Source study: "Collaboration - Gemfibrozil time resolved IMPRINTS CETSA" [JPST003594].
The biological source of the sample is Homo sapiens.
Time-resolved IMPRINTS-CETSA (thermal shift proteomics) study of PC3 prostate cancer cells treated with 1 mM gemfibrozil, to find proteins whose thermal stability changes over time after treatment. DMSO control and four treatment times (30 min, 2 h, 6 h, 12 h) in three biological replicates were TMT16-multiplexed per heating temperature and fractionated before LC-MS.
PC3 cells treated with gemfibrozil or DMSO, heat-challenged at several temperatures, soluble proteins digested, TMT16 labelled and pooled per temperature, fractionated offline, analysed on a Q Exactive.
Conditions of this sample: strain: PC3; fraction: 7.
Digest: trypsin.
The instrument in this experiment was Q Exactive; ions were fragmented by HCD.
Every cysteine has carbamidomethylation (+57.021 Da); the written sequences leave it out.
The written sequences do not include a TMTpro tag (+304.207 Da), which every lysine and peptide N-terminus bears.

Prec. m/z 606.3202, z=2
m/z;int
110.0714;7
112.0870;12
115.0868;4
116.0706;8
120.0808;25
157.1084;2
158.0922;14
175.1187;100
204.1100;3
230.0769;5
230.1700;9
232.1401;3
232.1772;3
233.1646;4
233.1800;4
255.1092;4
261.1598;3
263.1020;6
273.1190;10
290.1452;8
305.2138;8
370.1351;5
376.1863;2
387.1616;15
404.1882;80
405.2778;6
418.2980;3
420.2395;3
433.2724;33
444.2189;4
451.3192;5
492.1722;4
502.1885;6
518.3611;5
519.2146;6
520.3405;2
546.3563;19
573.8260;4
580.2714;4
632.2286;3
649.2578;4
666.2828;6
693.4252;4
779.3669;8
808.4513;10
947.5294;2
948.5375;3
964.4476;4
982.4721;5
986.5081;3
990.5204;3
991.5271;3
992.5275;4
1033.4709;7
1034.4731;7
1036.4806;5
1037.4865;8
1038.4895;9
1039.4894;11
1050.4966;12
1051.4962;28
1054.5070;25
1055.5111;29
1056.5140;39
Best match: QLFDNDR
P(correct): 99%
PTMs: only the fixed ones
Formula: C46[13C]7H83N13[15N]2O17
Monoisotopic mass: 1210.6267 Da
Precursor error: -0.7 ppm
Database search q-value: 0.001
Source protein: Nuclear transport factor 2 (NUTF2, P61970)
Protein positions: 20-26
Observed mass: 1210.626 Da
Termini: one end was not made by the enzyme
Fragment ions: R-NH3 immonium 112.09, F immonium 120.08, y1-H2O 157.11, y1-NH3 158.09, y1 175.12, int(DN) 230.08, int(LF-CO) 233.16, int(LF) 261.16, int(FD) 263.10, y2-NH3 273.12, y2 290.15, tag ion 305.21, int(LFD) 376.19, y3-NH3 387.16, y3 404.19, a1 405.28, b1 433.27, int(FDND) 492.17, y4-NH3 502.19, a2 518.36, y4 519.21, b2 546.36, y5-NH3 649.26, y5 666.28, b3 693.43, y6 779.37, b4 808.45